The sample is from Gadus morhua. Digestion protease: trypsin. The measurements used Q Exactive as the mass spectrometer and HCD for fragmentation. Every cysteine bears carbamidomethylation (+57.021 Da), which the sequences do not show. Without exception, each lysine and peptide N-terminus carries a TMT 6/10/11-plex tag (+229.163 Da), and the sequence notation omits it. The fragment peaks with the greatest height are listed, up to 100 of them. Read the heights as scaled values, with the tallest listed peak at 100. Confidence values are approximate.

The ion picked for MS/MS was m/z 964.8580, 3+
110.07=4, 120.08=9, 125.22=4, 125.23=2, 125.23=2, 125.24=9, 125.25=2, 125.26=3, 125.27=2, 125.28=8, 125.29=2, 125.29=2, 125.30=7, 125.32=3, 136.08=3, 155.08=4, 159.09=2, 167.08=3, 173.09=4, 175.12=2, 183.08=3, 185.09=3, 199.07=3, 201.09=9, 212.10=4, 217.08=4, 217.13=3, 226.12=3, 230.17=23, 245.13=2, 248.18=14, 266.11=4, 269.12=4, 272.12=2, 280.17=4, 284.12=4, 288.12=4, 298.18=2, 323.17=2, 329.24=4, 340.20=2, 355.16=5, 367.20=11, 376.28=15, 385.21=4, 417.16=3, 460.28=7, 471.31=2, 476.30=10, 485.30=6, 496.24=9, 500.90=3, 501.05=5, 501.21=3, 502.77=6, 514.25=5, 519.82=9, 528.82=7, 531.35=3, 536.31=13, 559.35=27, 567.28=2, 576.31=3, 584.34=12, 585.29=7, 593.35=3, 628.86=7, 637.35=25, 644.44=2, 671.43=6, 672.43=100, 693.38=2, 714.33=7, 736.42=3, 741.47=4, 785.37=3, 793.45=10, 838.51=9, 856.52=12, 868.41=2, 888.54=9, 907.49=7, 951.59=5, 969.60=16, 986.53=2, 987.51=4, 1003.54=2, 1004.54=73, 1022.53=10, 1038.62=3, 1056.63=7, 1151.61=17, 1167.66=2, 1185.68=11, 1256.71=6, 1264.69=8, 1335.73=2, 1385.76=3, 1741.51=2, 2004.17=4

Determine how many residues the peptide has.
23 amino acid residues.

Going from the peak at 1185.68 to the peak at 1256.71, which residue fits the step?
The residue matching the gap of 71.03 is alanine (A), residue mass 71.04.

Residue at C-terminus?
K, lysine.

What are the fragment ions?
376.28 -> y1+ +K | 536.31 -> y2+ +C | 637.35 -> y3+ +T | 736.42 -> y4+ +V | 793.45 -> y5+ +G | 907.49 -> y6+ +N | 1004.54 -> y7+ +P | 502.77 -> y7++ | 1151.61 -> y8+ +F | 576.31 -> y8++ | 1264.69 -> y9+ +L | 1335.73 -> y10+ +A | 329.24 -> b1+ +V | 460.28 -> b2+ +M | 559.35 -> b3+ +V | 672.43 -> b4+ +I | 856.52 -> b6+ +PS | 969.60 -> b7+ +L | 1056.63 -> b8+ +S | 1185.68 -> b9+ +E | 1256.71 -> b10+ +A | 1385.76 -> b11+ +E | 986.53 -> y7-H2O+ | 987.51 -> y7-NH3+ | 838.51 -> b6-H2O+ | 951.59 -> b7-H2O+ | 1038.62 -> b8-H2O+ | 1167.66 -> b9-H2O+ | 531.35 -> a3+ | 644.44 -> a4+ | 155.08 -> int AT-H2O | 167.08 -> int PS-H2O | 173.09 -> int AT | 183.08 -> int EA-H2O | 185.09 -> int PS | 199.07 -> int SE-H2O | 201.09 -> int EA | 212.10 -> int PN | 217.08 -> int SE | 217.13 -> int FP-CO | 245.13 -> int FP | 269.12 -> int PNG | 272.12 -> int AEA | 280.17 -> int IPS-H2O | 288.12 -> int SEA | 298.18 -> int IPS | 385.21 -> int PSLS | 417.16 -> int SEAE | 514.25 -> int PSLSE | 585.29 -> int PSLSEA | 120.08 -> immonium F | 230.17 -> whole tag

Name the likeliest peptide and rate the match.
VMVIPSLSEAEATALFPNGVTCK, probability 99%